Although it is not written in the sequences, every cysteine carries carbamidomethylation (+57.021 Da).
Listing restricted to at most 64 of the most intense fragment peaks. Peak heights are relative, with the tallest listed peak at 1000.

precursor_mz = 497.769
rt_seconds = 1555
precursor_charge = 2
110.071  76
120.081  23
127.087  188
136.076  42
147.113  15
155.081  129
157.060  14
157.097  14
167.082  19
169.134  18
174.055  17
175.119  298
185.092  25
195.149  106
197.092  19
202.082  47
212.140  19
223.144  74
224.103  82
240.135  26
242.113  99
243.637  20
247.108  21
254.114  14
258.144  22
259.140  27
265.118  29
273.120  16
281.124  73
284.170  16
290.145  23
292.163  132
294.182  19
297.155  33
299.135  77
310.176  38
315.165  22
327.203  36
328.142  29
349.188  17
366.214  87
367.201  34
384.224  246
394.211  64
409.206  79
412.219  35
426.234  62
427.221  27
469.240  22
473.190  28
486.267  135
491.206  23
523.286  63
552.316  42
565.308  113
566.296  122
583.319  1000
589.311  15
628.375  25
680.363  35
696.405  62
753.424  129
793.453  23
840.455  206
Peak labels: a2+ = 127.09; b2+ = 155.08; internal PS-CO = 157.10; internal PS-H2O = 167.08; y1+ = 175.12; internal PS = 185.09; b3-H2O+ = 224.10; internal SGL-H2O = 240.14; b3+ = 242.11; internal SGL = 258.14; y2-NH3+ = 273.12; b4-H2O+ = 281.12; y2+ = 290.15; y5++ = 292.16; internal PPV = 294.18; b4+ = 299.14; a5+ = 384.22; b5-H2O+ = 394.21; internal PPVD = 409.21; b5+ = 412.22; y4-NH3+ = 469.24; y4+ = 486.27; y5-H2O+ = 565.31; y5-NH3+ = 566.30; y5+ = 583.32; y6+ = 696.41; y7+ = 753.42; y8+ = 840.46
Sequence: GPSGLPPVDR (high)
Modifications: none; Formula: C43H71N13O14; Monoisotopic mass: 993.5243 Da; Explained intensity: 74%; Bond coverage: 7 of 9

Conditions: Experimental condition: run type: standard. Fragmentation used: HCD. Source: synthetic peptides.